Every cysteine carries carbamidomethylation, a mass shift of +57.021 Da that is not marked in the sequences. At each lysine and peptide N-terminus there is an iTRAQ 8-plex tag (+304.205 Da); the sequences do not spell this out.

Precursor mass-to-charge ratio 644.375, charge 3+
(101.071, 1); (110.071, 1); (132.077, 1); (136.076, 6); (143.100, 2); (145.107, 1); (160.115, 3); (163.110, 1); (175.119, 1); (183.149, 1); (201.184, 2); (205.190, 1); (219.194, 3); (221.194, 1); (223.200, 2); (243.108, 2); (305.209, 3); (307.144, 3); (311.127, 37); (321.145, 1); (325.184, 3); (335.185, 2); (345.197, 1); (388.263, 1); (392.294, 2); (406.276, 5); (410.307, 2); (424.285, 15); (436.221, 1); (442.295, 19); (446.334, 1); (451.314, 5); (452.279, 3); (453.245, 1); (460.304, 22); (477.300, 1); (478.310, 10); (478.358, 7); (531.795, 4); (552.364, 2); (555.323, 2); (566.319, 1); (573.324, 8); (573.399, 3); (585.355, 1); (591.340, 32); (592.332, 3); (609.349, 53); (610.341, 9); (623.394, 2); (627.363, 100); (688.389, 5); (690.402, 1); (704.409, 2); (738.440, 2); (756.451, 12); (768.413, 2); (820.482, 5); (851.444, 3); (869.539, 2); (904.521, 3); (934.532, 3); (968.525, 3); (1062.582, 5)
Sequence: FGTPLNQLFGTK
Estimated confidence: 90%
PTMs: only the fixed ones | Chemical formula: C76[13C]14H143N21[15N]2O23 | Bonds covered: 8 of 11 | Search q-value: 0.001 | Neutral mass: 1930.103 Da | Residues whose order the peaks leave open: G2-T3, P4-L5, F9-G10
Fragment matches:
(101.071, 1) [imm. Q]; (110.071, 1) [unassigned]; (132.077, 1) [unassigned]; (136.076, 6) [unassigned]; (143.100, 2) [unassigned]; (145.107, 1) [unassigned]; (160.115, 3) [unassigned]; (163.110, 1) [unassigned]; (175.119, 1) [unassigned]; (183.149, 1) [unassigned]; (201.184, 2) [unassigned]; (205.190, 1) [unassigned]; (219.194, 3) [unassigned]; (221.194, 1) [unassigned]; (223.200, 2) [unassigned]; (243.108, 2) [unassigned]; (305.209, 3) [whole tag]; (307.144, 3) [unassigned]; (311.127, 37) [unassigned]; (321.145, 1) [unassigned]; (325.184, 3) [unassigned]; (335.185, 2) [unassigned]; (345.197, 1) [unassigned]; (388.263, 1) [unassigned]; (392.294, 2) [unassigned]; (406.276, 5) [unassigned]; (410.307, 2) [unassigned]; (424.285, 15) [a1]; (436.221, 1) [unassigned]; (442.295, 19) [unassigned]; (446.334, 1) [unassigned]; (451.314, 5) [y1]; (452.279, 3) [b1]; (453.245, 1) [unassigned]; (460.304, 22) [unassigned]; (477.300, 1) [unassigned]; (478.310, 10) [unassigned]; (478.358, 7) [unassigned]; (531.795, 4) [unassigned]; (552.364, 2) [y2]; (555.323, 2) [unassigned]; (566.319, 1) [unassigned]; (573.324, 8) [unassigned]; (573.399, 3) [unassigned]; (585.355, 1) [unassigned]; (591.340, 32) [unassigned]; (592.332, 3) [b3-18]; (609.349, 53) [unassigned]; (610.341, 9) [b3]; (623.394, 2) [unassigned]; (627.363, 100) [unassigned]; (688.389, 5) [unassigned]; (690.402, 1) [unassigned]; (704.409, 2) [unassigned]; (738.440, 2) [y4-18]; (756.451, 12) [y4]; (768.413, 2) [unassigned]; (820.482, 5) [b5]; (851.444, 3) [unassigned]; (869.539, 2) [y5]; (904.521, 3) [unassigned]; (934.532, 3) [b6]; (968.525, 3) [unassigned]; (1062.582, 5) [b7]

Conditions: The sample is from Phaeodactylum tricornutum. The sample: material: cells. Enzymatic digestion was performed using trypsin. MS instrument: LTQ Orbitrap Velos.